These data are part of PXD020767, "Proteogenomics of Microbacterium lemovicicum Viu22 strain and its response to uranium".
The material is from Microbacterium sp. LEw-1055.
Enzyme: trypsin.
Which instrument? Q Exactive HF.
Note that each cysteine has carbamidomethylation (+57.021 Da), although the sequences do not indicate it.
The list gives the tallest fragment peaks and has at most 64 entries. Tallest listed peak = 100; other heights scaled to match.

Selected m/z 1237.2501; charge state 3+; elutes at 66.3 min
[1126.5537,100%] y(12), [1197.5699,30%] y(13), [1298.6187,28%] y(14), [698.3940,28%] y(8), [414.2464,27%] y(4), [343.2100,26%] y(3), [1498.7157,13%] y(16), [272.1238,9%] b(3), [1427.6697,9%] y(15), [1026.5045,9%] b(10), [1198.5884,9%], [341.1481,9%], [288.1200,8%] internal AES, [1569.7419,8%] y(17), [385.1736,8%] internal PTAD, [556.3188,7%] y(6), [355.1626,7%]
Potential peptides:
- EAAAESKPIEPTADSDVAADATAAETAPESDAAAAAPAR (90%)
Share of listed intensity explained: 93%
Bond coverage: 12 of 38
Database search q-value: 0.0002
Observed mass: 3708.728 Da
Order taken from the database: E1-A3, A4-E10, P11-T22, P28-D31, P37-R39